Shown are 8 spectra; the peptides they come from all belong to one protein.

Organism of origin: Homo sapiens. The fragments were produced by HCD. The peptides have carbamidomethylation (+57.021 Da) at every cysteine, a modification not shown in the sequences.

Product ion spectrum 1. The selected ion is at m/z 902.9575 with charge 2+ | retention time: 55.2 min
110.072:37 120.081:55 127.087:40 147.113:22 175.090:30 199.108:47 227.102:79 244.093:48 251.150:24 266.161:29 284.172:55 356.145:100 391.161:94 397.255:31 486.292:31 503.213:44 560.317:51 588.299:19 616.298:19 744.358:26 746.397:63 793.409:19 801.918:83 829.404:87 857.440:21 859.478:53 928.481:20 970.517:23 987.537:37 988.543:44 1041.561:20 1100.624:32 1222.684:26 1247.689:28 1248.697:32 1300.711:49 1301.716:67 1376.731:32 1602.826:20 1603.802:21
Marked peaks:
y1 +K	147.113
y2 +H	284.172
y3 +L	397.255
y4 +Y	560.317
y5 +W	746.397
y6 +L	859.478
y7 +Q	987.537
y8 +L	1100.624
y9 +F	1247.689
y10 +E	1376.731
y12 +PE	1602.826
y12++	801.918
y2-H2O	266.161
y7-NH3	970.517
y12-NH3++	793.409
a2	175.090
internal PE-CO	199.108
internal PE	227.102
internal LH	251.150
internal PEE	356.145
internal PEEF	503.213
internal PEEFL	616.298
internal PEEFLQ	744.358
H immonium	110.072
F immonium	120.081
y7 13C	988.543
y9 13C	1248.697
Peptide: AMPEEFLQLWYLHK
Match probability: 0.99

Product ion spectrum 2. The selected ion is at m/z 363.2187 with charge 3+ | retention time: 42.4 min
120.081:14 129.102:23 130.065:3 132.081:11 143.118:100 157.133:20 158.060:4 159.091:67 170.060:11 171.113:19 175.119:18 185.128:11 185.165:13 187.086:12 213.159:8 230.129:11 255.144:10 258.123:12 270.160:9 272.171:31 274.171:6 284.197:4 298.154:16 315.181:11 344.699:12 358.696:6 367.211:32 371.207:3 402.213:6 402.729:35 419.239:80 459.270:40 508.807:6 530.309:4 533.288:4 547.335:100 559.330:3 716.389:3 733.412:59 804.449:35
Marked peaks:
y1 +R	175.119
y2 +P	272.171
y3 +F	419.239
y4 +K	547.335
y4++	274.171
y5 +W	733.412
y5++	367.211
y6 +A	804.449
y6++	402.729
y7++ +L	459.270
y8++ +V	508.807
b2 +AV	171.113
b3 +L	284.197
y2-NH3	255.144
y3-NH3	402.213
y4-NH3	530.309
y5-NH3	716.389
y5-NH3++	358.696
a2	143.118
internal LA-CO	157.133
internal LA	185.128
internal VL-CO	185.165
internal VL	213.159
internal AW-CO	230.129
internal AW	258.123
internal WK	315.181
internal LAW	371.207
internal AWKF	533.288
F immonium	120.081
W immonium	159.091
Peptide: AVLAWKFPR
Match probability: 0.99

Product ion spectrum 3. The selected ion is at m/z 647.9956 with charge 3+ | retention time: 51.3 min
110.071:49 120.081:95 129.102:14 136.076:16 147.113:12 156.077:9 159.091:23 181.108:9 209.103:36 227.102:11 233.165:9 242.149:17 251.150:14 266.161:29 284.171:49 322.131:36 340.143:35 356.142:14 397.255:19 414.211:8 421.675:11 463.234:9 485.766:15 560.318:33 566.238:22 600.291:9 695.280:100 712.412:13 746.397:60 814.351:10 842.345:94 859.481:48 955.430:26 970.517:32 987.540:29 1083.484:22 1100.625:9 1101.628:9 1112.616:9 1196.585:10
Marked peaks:
y1 +K	147.113
y2 +H	284.171
y3 +L	397.255
y4 +Y	560.318
y5 +W	746.397
y6 +L	859.481
y7 +Q	987.540
y8 +L	1100.625
b2 +HA	209.103
b3 +M	340.143
b5 +PE	566.238
b6 +E	695.280
b7 +F	842.345
b7++	421.675
b8 +L	955.430
b9 +Q	1083.484
b10 +L	1196.585
y1-H2O	129.102
y2-H2O	266.161
y7-NH3	970.517
b3-H2O	322.131
a2	181.108
a7	814.351
internal PE	227.102
internal LQ	242.149
internal LH	251.150
internal PEE	356.142
internal YLH	414.211
internal LWY	463.234
internal WYLH	600.291
H immonium	110.071
F immonium	120.081
Y immonium	136.076
W immonium	159.091
y8 13C	1101.628
Peptide: HAMPEEFLQLWYLHK
Match probability: 0.99

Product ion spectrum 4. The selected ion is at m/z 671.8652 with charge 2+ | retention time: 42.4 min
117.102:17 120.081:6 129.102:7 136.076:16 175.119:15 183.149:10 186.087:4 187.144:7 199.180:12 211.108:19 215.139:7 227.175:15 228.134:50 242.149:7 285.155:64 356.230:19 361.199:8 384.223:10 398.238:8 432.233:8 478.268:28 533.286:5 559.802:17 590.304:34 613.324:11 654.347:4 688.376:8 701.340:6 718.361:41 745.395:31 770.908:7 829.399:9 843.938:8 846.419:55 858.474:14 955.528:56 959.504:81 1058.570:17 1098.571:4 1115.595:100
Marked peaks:
y1 +R	175.119
y2 +W	361.199
y3 +A	432.233
y4 +T	533.286
y5 +G	590.304
y6 +Q	718.361
y7 +Q	846.419
y8 +L	959.504
y9 +V	1058.570
y10 +G	1115.595
b2 +VQ	228.134
b3 +G	285.155
b4 +V	384.223
y6-NH3	701.340
y7-NH3	829.399
y10-NH3	1098.571
y11-H2O++	613.324
b2-NH3	211.108
a4	356.230
internal QG	186.087
internal LQ	242.149
internal QGVL	398.238
Peptide: VQGVLQQGTAWR
Match probability: 0.99

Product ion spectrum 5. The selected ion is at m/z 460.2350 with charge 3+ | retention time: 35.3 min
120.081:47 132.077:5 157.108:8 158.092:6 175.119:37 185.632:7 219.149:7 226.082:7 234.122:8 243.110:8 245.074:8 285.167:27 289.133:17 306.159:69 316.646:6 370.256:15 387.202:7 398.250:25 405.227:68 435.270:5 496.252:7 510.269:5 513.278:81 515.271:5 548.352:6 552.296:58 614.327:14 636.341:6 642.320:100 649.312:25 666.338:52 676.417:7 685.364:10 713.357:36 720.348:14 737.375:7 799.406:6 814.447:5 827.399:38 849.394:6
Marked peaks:
y1 +R	175.119
y2 +M	306.159
y3 +V	405.227
y4 +F	552.296
y5 +N	666.338
y6 +A	737.375
b2 +RQ	285.167
b3 +I	398.250
b4 +D	513.278
b5 +E	642.320
b6 +A	713.357
b7 +N	827.399
y1-H2O	157.108
y1-NH3	158.092
y2-NH3	289.133
y5-NH3	649.312
y6-NH3	720.348
y7-NH3	849.394
b4-NH3	496.252
a3	370.256
a5	614.327
a6	685.364
a7	799.406
internal DE	245.074
F immonium	120.081
Peptide: RQIDEANFVMR
Match probability: 0.99

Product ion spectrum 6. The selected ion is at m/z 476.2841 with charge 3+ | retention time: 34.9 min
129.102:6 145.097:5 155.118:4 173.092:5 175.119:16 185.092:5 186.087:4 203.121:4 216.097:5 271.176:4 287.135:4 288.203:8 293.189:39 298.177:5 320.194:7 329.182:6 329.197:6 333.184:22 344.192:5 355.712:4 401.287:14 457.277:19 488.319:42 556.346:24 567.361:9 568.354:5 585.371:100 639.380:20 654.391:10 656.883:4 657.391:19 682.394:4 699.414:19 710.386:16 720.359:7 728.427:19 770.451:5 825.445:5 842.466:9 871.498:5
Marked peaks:
y1 +R	175.119
y2 +I	288.203
y3 +I	401.287
y4 +S	488.319
y5 +P	585.371
y5++	293.189
y6 +N	699.414
y7 +A	770.451
y8 +T	871.498
b3 +KSQ	344.192
b4 +L	457.277
b5 +V	556.346
b6 +T	657.391
b6++	329.197
b7 +A	728.427
b8 +N	842.466
y2-NH3	271.176
y5-H2O	567.361
y6-NH3	682.394
b6-H2O	639.380
b6-H2O++	320.194
b7-H2O++	355.712
b8-NH3	825.445
internal TA-CO	145.097
internal TA	173.092
internal PS	185.092
internal AN	186.087
internal SQ	216.097
internal TAN	287.135
internal PSI	298.177
internal SQL	329.182
Peptide: KSQLVTANPSIIR
Match probability: 0.99

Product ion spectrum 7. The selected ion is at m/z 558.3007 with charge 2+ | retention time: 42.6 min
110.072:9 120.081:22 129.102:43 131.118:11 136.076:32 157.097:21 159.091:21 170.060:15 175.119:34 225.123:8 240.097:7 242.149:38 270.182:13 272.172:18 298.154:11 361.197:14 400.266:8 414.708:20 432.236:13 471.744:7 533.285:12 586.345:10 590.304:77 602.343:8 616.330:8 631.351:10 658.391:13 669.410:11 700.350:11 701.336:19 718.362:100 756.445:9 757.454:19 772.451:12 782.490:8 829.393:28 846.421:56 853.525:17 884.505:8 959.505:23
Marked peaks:
y1 +R	175.119
y2 +W	361.197
y3 +A	432.236
y4 +T	533.285
y5 +G	590.304
y6 +Q	718.362
y7 +Q	846.421
y8 +L	959.505
b2 +GV	157.097
b3 +L	270.182
y6-H2O	700.350
y6-NH3	701.336
y7-NH3	829.393
y7-H2O++	414.708
y8-NH3++	471.744
a2	129.102
internal LQ	242.149
W immonium	159.091
Peptide: GVLQQGTAWR
Match probability: 0.99

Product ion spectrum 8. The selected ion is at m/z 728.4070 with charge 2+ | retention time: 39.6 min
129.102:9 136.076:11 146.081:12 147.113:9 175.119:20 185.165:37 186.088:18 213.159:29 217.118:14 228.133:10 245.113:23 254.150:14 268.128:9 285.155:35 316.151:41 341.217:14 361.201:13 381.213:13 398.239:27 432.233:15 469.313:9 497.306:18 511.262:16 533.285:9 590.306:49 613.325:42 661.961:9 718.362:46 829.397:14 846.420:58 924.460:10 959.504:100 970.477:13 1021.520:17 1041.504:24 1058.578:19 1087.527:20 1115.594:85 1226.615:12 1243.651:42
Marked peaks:
y1 +R	175.119
y2 +W	361.201
y3 +A	432.233
y4 +T	533.285
y5 +G	590.306
y6 +Q	718.362
y7 +Q	846.420
y8 +L	959.504
y9 +V	1058.578
y10 +G	1115.594
y11 +Q	1243.651
b2 +IV	213.159
b3 +Q	341.217
b4 +G	398.239
b5 +V	497.306
y7-NH3	829.397
y11-NH3	1226.615
y11-H2O++	613.325
b4-NH3	381.213
a2	185.165
a5	469.313
internal QG	186.088
internal VQ	228.133
internal VQG	285.155
Peptide: IVQGVLQQGTAWR
Match probability: 0.99

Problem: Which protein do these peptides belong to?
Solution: Alpha-N-acetylneuraminide alpha-2,8-sialyltransferase (ST8SIA1, Q92185).

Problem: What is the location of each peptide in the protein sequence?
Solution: AVLAWKFPR (17-25), IVQGVLQQGTAWR (57-69), VQGVLQQGTAWR (58-69), GVLQQGTAWR (60-69), RQIDEANFVMR (154-164), KSQLVTANPSIIR (181-193), HAMPEEFLQLWYLHK (322-336), AMPEEFLQLWYLHK (323-336).

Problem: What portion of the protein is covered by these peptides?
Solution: 17%, that is 61 of 356 residues.